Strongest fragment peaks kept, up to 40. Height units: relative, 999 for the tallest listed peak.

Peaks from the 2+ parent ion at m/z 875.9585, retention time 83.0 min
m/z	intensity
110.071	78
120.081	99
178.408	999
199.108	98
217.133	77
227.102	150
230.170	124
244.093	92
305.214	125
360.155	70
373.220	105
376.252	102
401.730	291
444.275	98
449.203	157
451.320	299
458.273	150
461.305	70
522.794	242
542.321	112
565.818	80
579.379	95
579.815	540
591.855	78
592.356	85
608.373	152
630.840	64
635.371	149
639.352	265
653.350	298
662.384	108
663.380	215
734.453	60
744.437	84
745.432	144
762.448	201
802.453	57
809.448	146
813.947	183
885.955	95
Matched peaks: 461.305 (b2), 608.373 (b3), 745.432 (b4), 802.453 (b5), 458.273 (b6(2+)), 522.794 (b7(2+)), 579.815 (b8(2+)), 653.350 (b9(2+)), 110.071 (imm(H)), 120.081 (imm(F)), 305.214 (intact tag)
Candidate peptides:
* [TMTpro]-GVFHGIENFINEA - 0.99
Modified residues: a TMTpro tag on the N-terminus; Calculated monoisotopic mass: 1749.9011 Da; Mass error: +0.8 ppm; Explained intensity: 29%; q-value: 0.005; Specificity: one end was not made by the enzyme; Residues whose order the peaks leave open: G1-V2, I10-A13

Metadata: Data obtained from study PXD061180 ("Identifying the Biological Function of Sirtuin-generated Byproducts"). The specimen is from Homo sapiens. Sample conditions: strain: HCT116; material: cell lysate; extract: soluble fraction after 48-58 °C heat gradient; multiplexed treatments: water control, O-acetyl-ADP-ribose, ADP-ribose, nicotinamide, NAD, AMP (1 mM each). Protease for the digest: trypsin. The instrument in this experiment was Orbitrap Fusion Lumos; ions were fragmented by HCD.